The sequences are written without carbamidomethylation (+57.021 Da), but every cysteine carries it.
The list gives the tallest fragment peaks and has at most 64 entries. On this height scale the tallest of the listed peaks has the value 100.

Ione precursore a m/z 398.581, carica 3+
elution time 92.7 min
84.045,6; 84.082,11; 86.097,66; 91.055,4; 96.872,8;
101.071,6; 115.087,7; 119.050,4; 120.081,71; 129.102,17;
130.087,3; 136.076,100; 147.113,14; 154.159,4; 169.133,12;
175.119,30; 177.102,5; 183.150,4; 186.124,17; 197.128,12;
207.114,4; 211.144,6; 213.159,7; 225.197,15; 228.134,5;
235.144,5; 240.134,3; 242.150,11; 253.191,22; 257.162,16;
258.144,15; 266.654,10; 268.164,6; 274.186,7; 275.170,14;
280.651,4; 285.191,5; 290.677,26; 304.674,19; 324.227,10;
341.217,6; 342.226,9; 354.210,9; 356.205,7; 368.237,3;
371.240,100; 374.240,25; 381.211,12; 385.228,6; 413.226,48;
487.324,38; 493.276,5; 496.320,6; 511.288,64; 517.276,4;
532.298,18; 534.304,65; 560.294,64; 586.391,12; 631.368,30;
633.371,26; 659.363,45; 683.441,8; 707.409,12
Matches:
1. DGKPLPVIVQK (prob. 0.99)
Mods: none
Molecular formula: C55H96N14O15
Theoretical neutral mass: 1192.7180 Da
Share of listed intensity explained: 30%
Bonds covered: 6 of 10
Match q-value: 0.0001
Precursor neutral mass: 1192.721 Da
Peak labels: 147.11 = y(1) | 275.17 = y(2) | 374.24 = y(3) | 487.32 = y(4) | 586.39 = y(5) | 683.44 = y(6) | 342.23 = y(6)²⁺ | 511.29 = b(5) | 304.67 = b(6)²⁺ | 707.41 = b(7) | 354.21 = b(7)²⁺ | 129.10 = y(1)-H2O | 130.09 = y(1)-NH3 | 257.16 = y(2)-H2O | 258.14 = y(2)-NH3 | 493.28 = b(5)-H2O | 341.22 = internal-IVQ | 84.05 = Imm-Q-NH3 | 84.08 = Imm-K-NH3 | 86.10 = Imm-L/I | 101.07 = Imm-Q

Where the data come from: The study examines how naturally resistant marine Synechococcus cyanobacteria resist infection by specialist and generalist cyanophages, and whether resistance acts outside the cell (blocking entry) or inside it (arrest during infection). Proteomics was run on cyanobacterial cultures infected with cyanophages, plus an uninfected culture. Experimental condition: organism: Synechococcus; treatment: cyanophage infection. Enzymatic digestion was performed using trypsin. Instrument: Q Exactive (fragmentation by HCD).